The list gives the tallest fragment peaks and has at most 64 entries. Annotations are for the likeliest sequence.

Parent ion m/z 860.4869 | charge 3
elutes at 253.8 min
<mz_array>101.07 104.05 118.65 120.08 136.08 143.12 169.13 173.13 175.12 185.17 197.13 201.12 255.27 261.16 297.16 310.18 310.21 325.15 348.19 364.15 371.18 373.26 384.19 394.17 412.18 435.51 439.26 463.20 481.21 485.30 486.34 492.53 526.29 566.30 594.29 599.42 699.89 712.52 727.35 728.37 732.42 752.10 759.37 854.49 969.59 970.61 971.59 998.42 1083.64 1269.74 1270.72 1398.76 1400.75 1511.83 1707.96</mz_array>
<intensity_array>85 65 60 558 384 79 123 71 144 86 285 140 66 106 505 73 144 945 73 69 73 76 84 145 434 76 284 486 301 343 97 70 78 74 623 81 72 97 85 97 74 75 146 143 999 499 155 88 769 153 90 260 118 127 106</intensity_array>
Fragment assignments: 101.07 = Imm-Q; 120.08 = Imm-F; 169.13 = int. PV-CO; 173.13 = int. SL-CO; 175.12 = y1+; 197.13 = int. PV; 201.12 = int. SL; 261.16 = int. LF; 297.16 = a3+; 310.21 = int. LPV; 325.15 = b3+; 371.18 = int. PC(+57.02)L; 373.26 = y3+; 384.19 = a4+; 394.17 = b4-H2O+; 412.18 = b4+; 439.26 = int. PVIE; 481.21 = b5-H2O+; 485.30 = y8++; 486.34 = y4+; 526.29 = int. PVIES; 594.29 = b6-H2O+; 599.42 = y5+; 699.89 = y12++; 759.37 = b7+; 854.49 = y15++; 969.59 = y8+; 1083.64 = y9+; 1269.74 = y11+; 1398.76 = y12+; 1707.96 = y15+
Peptide call: (-17.03)-QNVSSLFLPVIESVNPC(+57.02)LILVVR
Conf.: near certain
Monoisotopic mass: 2578.4193 Da
Precursor mass error: +7.6 ppm
Intensity explained: 73%
Backbone bonds with an ion: 12 of 22
Taxon: Homo sapiens
Residues the ladder does not order: Q1-V3, S5-F7, P9-I11, S13-V14, P16-L18

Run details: The sample was prepared from Homo sapiens. Experimental condition: material: cell line; clinical group: cervical cancer; strain: ME180. Peptides were produced with trypsin as the protease. Fragmentation: HCD.